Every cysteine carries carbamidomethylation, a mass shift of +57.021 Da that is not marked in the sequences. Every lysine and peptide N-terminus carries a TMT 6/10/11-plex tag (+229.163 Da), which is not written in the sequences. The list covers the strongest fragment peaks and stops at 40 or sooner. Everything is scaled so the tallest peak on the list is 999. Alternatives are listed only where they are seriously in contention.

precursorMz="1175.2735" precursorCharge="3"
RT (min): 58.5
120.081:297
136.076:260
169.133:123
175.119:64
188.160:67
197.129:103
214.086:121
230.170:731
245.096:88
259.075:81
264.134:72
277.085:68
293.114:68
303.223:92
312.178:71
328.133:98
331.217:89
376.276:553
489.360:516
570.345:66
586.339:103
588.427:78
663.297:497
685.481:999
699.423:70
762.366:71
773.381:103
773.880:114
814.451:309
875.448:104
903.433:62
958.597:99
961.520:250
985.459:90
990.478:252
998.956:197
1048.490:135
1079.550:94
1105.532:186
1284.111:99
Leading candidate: TCGDVLDNLRGDCYQVLIEDCIPVLK
Probability: 0.99
Monoisotopic mass: 3522.7926 Da; Bond coverage: 13 of 25; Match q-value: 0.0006; From protein: Spermine synthase (Sms, P97355); Species: Mus musculus; Residues the ladder does not order: C2-D4, N8-D12, C13-Q15, L17-D20, C21-I22
Peaks accounted for: y_1 = 376.276; y_2 = 489.360; y_3 = 588.427; y_4 = 685.481; y_6 = 958.597; b_1 = 331.217; b_4 = 663.297; b_5 = 762.366; b_6 = 875.448; b_7 = 990.478; b_12^2+ = 773.381; b_15^2+ = 998.956; b_16^2+ = 1048.490; a_1 = 303.223; int PV-28 = 169.133; int PV = 197.129; immonium Y = 136.076; cleaved tag = 230.170; b_12^2+ iso1 = 773.880

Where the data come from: The sample was taken from Mus musculus. Experimental condition: strain: C57BL/6 background; material: tibialis anterior muscle; health: mixed: healthy and Duchenne muscular dystrophy models; time: 80 weeks of age; multiplexed genotypes: wild type, mdx, mdx52 (3 mice each); fraction: IEF fraction 18. Proteins were digested with trypsin. These are HCD spectra acquired on Q Exactive.